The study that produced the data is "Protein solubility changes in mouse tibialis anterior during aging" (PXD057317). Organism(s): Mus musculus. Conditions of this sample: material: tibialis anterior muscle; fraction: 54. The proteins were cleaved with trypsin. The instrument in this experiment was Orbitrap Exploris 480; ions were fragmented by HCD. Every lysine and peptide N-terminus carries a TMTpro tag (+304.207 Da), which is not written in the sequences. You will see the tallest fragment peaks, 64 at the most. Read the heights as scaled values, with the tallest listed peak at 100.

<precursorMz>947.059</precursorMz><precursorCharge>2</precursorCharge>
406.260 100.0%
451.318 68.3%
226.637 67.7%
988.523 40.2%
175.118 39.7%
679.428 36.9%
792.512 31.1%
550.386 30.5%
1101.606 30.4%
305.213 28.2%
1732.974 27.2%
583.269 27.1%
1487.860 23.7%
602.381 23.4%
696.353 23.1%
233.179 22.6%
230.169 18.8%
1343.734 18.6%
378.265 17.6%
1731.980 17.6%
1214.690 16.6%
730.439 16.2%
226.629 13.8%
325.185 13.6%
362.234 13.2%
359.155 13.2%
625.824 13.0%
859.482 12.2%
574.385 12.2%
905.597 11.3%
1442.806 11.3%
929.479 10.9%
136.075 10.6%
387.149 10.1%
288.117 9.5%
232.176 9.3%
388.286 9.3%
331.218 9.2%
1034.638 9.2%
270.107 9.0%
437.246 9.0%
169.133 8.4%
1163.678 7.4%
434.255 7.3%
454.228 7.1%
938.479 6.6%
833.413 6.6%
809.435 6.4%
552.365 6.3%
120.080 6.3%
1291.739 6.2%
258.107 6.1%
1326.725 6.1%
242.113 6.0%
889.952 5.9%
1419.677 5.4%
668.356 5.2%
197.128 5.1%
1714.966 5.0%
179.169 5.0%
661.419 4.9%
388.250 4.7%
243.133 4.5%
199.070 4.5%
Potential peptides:
#1 TPVQEEIIEVK | very strong, 99%
Mods: only the fixed ones
Chemical formula: C73[13C]14H147N15[15N]4O26
Monoisotopic mass: 1892.1116 Da
Matched intensity: 62%
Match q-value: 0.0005
From protein: Titin (Ttn, A2ASS6)
Taxon: Mus musculus
Stretches of unproven order: P2-V3
Explained peaks: 169.133 = PV-CO internal | 197.128 = PV internal | 243.133 = EI internal | 258.107 = QE internal | 305.213 = tag ion | 325.185 = PVQ internal | 378.265 = a1 | 387.149 = QEE internal | 406.260 = b1 | 451.318 = y1 | 454.228 = PVQE internal | 550.386 = y2 | 574.385 = a3 | 583.269 = PVQEE internal | 602.381 = b3 | 661.419 = y3-H2O | 679.428 = y3 | 696.353 = PVQEEI internal | 730.439 = b4 | 792.512 = y4 | 859.482 = b5 | 905.597 = y5 | 988.523 = b6 | 1034.638 = y6 | 1101.606 = b7 | 1163.678 = y7 | 1214.690 = b8 | 1291.739 = y8 | 1343.734 = b9 | 1442.806 = b10 | 1487.860 = y10